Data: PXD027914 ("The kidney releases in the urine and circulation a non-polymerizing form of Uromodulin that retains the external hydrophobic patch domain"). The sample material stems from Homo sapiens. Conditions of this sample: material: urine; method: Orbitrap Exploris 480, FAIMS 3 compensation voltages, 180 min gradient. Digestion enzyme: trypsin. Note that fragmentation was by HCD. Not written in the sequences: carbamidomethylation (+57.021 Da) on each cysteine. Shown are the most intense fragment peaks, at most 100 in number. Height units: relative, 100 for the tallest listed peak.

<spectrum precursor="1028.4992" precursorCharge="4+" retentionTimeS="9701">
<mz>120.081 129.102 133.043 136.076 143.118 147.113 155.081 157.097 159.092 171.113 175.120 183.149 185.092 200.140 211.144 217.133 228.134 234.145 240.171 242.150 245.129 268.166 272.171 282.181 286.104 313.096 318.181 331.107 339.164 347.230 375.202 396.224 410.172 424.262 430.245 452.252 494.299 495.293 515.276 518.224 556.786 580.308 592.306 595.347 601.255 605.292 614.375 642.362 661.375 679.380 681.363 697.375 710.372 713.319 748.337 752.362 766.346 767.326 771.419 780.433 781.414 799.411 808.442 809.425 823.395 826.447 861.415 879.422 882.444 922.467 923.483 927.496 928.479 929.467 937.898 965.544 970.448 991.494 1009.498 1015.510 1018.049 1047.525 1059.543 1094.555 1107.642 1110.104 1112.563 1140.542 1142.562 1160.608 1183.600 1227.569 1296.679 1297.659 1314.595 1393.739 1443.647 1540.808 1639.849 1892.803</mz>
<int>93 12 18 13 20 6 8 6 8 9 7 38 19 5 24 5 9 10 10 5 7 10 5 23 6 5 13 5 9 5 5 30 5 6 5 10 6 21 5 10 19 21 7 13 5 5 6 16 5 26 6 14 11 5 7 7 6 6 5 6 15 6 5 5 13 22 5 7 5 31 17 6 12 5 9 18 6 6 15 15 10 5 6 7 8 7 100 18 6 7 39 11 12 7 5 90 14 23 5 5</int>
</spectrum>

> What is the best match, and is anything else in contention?
GIFFDKN(deam)VSMSSECSTTPSPGIQVFPIAPSFADTFLSK
Match probability: 0.95

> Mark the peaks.
y1 +K 147.11, y2 +S 234.15, y3 +L 347.23, y4 +F 494.30, y5 +T 595.35, y6 +D 710.37, y7 +A 781.41, y8 +F 928.48, y9 +S 1015.51, y10 +P 1112.56, y10^2+ 556.79, y11 +A 1183.60, y11^2+ 592.31, y12 +I 1296.68, y13 +P 1393.74, y13^2+ 697.38, y14 +F 1540.81, y19^2+ 1018.05, y22^2+ +TPS 1160.61, b2 +GI 171.11, b3 +F 318.18, b7 823.40, b8 +V 922.47, b9 +S 1009.50, b10 +M 1140.54, b11 +S 1227.57, b12 +S 1314.60, b13 +E 1443.65, b17 1892.80, y1-H2O 129.10, y10-H2O 1094.56, b9-H2O 991.49, b13-H2O^2+ 713.32, b17-H2O^2+ 937.90, a2 143.12, internal-PG 155.08, internal-PS-CO 157.10, internal-PI-CO 183.15, internal-PS 185.09, internal-QV-CO 200.14, internal-PI 211.14, internal-FP-CO 217.13, internal-QV 228.13, internal-IQ 242.15, internal-FP 245.13, internal-PGI 268.17, internal-PIA 282.18, internal-PSPG 339.16, internal-QVF 375.20, internal-PGIQ 396.22, internal-FFD 410.17, internal-PSPGI 452.25, internal-PGIQV 495.29, internal-PSFAD 518.22, internal-PSPGIQ 580.31, internal-PGIQVF 642.36, imm(F) 120.08, imm(C(cam)) 133.04

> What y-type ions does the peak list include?
y1, y2, y3, y4, y5, y6, y7, y8, y9, y10, y11, y12, y13, y14, y19 and y22.